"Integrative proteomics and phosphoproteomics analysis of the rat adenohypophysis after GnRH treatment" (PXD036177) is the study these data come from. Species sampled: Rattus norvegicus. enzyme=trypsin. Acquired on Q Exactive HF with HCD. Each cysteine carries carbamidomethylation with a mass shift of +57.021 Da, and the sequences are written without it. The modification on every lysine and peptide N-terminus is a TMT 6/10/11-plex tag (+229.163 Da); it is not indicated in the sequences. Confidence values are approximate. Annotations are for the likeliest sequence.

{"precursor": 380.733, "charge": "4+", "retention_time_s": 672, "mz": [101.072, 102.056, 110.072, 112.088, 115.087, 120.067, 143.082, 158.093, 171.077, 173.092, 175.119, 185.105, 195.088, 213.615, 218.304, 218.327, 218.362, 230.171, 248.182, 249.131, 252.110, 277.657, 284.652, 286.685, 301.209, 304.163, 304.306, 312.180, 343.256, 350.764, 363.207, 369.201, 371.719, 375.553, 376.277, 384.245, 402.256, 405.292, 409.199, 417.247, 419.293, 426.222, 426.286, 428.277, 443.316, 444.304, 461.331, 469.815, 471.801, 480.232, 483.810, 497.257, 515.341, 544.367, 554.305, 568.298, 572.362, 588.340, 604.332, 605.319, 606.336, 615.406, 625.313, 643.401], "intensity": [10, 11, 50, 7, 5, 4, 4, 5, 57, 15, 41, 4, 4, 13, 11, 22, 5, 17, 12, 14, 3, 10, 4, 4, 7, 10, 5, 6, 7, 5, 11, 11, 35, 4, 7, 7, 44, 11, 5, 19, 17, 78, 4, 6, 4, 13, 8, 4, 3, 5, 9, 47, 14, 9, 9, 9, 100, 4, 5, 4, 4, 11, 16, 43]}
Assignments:
175.119  y1 +R
304.163  y2 +E
417.247  y3 +I
554.305  y4 +H
277.657  y4++
343.256  b1 +L
350.764  b2++ +K
419.293  b3++ +H
483.810  b4++ +E
158.093  y1-NH3
102.056  imm. E
110.072  imm. H
112.088  imm. R-NH3
230.171  intact tag
Putative IDs: {"LKHEHIER": 0.99}
Monoisotopic mass: 1518.9036 Da
Explained intensity: 23%
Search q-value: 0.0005
Order taken from the database: none
Probable co-eluting peptide: ATLGAAGGHR (3+, m/z 380.55): y2 312.180, y3 369.201, b2 402.256, y4 426.222, y5 497.257, b3 515.341, y6 568.298, b4 572.362, b5 643.401